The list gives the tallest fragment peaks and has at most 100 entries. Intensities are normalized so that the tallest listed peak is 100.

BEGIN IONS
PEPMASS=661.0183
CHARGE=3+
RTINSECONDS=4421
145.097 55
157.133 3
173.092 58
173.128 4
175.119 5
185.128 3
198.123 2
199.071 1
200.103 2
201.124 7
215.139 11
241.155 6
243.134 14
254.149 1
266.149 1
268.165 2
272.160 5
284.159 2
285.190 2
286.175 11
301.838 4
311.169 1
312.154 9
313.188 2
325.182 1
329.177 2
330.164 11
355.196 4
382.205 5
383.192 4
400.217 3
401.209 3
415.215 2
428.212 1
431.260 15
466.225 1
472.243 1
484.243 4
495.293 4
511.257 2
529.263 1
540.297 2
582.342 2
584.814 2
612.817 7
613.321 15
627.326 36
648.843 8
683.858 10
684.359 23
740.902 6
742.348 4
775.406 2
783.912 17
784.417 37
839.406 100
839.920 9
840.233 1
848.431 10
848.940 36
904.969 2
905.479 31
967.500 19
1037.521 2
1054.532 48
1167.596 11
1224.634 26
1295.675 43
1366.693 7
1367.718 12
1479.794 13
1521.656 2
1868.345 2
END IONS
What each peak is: y(1) +R (175.119) | y(4) +FFA (540.297) | y(5) +S (627.326) | y(6) +D (742.348) | y(7) +P (839.406) | y(8) +K (967.500) | y(9) +S (1054.532) | y(10) +L (1167.596) | y(11) +G (1224.634) | y(11)²⁺ (612.817) | y(12) +A (1295.675) | y(13) +A (1366.693) | y(13)²⁺ (683.858) | y(14) +L (1479.794) | y(15)²⁺ +S (783.912) | y(16)²⁺ +E (848.431) | y(17)²⁺ +L (904.969) | b(2) +TA (173.092) | b(3) +L (286.175) | b(4) +E (415.215) | y(9)-NH3 (1037.521) | y(15)-NH3²⁺ (775.406) | y(16)-NH3²⁺ (839.920) | b(3)-H2O (268.165) | b(5)-H2O (484.243) | a(2) (145.097) | int(AL-CO) (157.133) | int(SL-CO) (173.128) | int(AL) (185.128) | int(AAG) (200.103) | int(SL) (201.124) | int(LE-CO) (215.139) | int(LE) (243.134) | int(SLA-H2O) (254.149) | int(SLA) (272.160) | int(LES-H2O) (312.154) | int(SKP) (313.188) | int(LES) (330.164) | int(SKPD) (428.212)
Best candidate: TALESLAAGLSKPDSFFAR
Conf.: 99%
Calculated mass: 1980.0316 Da
Mass error: +0.7 ppm
Share of listed intensity explained: 70%
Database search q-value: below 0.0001
Observed mass: 1980.033 Da

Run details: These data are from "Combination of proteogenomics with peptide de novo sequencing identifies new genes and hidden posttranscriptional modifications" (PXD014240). The sample is from Sordaria macrospora. Experimental condition: strain: R19027 (wild type); genotype: wild type; genome: PRJNA391581; material: mycelium; time: 7 days; medium: BMM liquid medium; method: trypsin digestion, pH 8. Digestion was done with trypsin.